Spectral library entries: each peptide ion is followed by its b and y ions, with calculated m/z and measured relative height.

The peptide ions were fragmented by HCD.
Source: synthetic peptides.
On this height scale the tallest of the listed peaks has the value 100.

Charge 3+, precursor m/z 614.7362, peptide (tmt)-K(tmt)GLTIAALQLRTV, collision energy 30
219.134 11 y2
294.218 11 b1 2+
375.235 11 y3
379.270 56 b3 2+
429.794 89 b4 2+
486.336 100 b5 2+
488.319 11 y4
521.855 100 b6 2+
557.373 89 b7 2+
613.915 67 b8 2+
616.378 33 y5
677.945 56 b9 2+
729.462 33 y6
734.487 11 b10 2+
800.499 33 y7
871.536 56 y8
984.620 22 y9
1085.668 33 y10

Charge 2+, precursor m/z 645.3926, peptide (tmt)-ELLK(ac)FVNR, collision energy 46
175.119 80 y1
289.162 14 y2
359.213 100 b1
378.247 2 b4 2+
388.230 11 y3
472.297 89 b2
535.299 14 y4
585.381 66 b3
705.404 10 y5
755.486 50 b4
818.488 9 y6
902.555 7 b5
931.572 14 y7

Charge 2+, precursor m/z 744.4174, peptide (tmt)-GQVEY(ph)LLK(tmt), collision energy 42
287.192 45 b1
376.276 100 y1
415.250 95 b2
489.360 46 y2
514.319 45 b3
602.444 25 y3
643.361 78 b4
845.474 10 y4
886.391 40 b5
974.516 6 y5
999.475 19 b6
1073.584 6 y6
1112.559 11 b7

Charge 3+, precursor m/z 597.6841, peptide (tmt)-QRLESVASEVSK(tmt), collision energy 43
232.158 1 y2 2+
257.669 17 b2 2+
314.211 2 b3 2+
358.229 9 b1
376.276 43 y1
378.732 31 b4 2+
422.248 35 b5 2+
463.308 100 y2
471.782 23 b6 2+
507.301 21 b7 2+
514.330 5 b2
550.817 16 b8 2+
562.376 36 y3
615.338 22 b9 2+
664.872 3 b10 2+
691.419 9 y4
708.388 2 b11 2+
717.412 2 y11 2+
756.457 6 b4
778.451 14 y5
843.489 6 b5
849.488 9 y6
942.557 5 b6
948.556 1 y7
1013.594 3 b7
1035.588 2 y8
1100.626 2 b8
1229.669 6 b9
1277.715 2 y10

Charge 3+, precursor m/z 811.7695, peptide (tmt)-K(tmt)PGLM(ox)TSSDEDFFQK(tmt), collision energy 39
294.218 29 b1 2+
342.744 2 b2 2+
371.255 25 b3 2+
376.276 92 y1
427.797 48 b4 2+
501.315 15 b5 2+
504.334 75 y2
551.838 7 b6 2+
587.428 100 b1
595.354 5 b7 2+
638.870 4 b8 2+
651.403 62 y3
696.384 10 b9 2+
741.502 7 b3
760.905 3 b10 2+
798.471 48 y4
818.419 15 b11 2+
854.586 10 b4
891.953 5 b12 2+
913.498 18 y5
1042.541 12 y6
1157.568 8 y7
1244.600 5 y8
1331.632 9 y9
1432.679 4 y10
1782.898 2 b12

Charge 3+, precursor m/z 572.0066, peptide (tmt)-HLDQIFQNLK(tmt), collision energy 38
245.184 1 y2 2+
298.174 27 b3 2+
362.203 100 b4 2+
366.234 1 y4 2+
367.229 21 b1
376.276 64 y1
418.745 13 b5 2+
480.313 11 b2
489.360 32 y2
492.279 2 b6 2+
556.309 2 b7 2+
595.340 56 b3
603.403 51 y3
723.399 75 b4
731.461 22 y4
836.483 26 b5
878.530 14 y5
983.551 7 b6

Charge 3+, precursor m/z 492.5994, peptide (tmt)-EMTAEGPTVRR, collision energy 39
166.114 1 y2 2+
175.119 31 y1
215.648 1 y3 2+
314.698 12 y5 2+
331.220 5 y2
343.209 100 y6 2+
359.213 17 b1
407.730 4 y7 2+
430.288 2 y3
443.249 3 y8 2+
490.253 17 b2
493.773 4 y9 2+
531.336 4 y4
559.293 12 y10 2+
591.301 28 b3
628.389 4 y5
651.340 10 b10 2+
662.338 35 b4
685.410 7 y6
791.381 20 b5
814.453 1 y7
848.402 7 b6
885.490 1 y8

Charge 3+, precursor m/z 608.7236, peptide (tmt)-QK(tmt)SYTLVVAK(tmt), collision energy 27
273.694 1 y3 2+
376.276 19 y1
401.763 6 b3 2+
447.313 39 y2
483.295 24 b4 2+
533.818 40 b5 2+
546.381 52 y3
590.361 75 b6 2+
639.895 100 b7 2+
645.450 24 y4
689.429 38 b8 2+
724.948 11 b9 2+
733.971 5 y9 2+
758.534 7 y5
859.581 6 y6
1109.677 2 y8

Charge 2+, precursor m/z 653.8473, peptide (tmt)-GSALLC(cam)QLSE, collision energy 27
148.060 8 y1
235.092 37 y2
348.177 9 y3
374.224 1 b2
445.261 6 b3
476.235 5 y4
558.345 48 b4
636.266 3 y5
671.429 100 b5
831.460 30 b6
959.518 54 b7
1072.602 19 b8
1159.634 1 b9

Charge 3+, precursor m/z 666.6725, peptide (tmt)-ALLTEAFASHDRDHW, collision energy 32
205.097 27 y1
301.207 14 b1
342.156 33 y2
414.291 24 b2
433.189 24 y6 2+
476.705 24 y7 2+
512.223 21 y8 2+
527.375 35 b3
585.757 17 y9 2+
613.284 24 y4
621.276 14 y10 2+
628.423 31 b4
635.853 5 b10 2+
693.367 17 b11 2+
728.311 24 y5
757.466 89 b5
771.417 8 b12 2+
828.503 100 b6
828.931 60 b13 2+
865.370 25 y6
897.460 27 b14 2+
952.402 42 y7
975.571 19 b7
1023.439 34 y8
1046.608 10 b8
1133.640 8 b9
1170.508 12 y9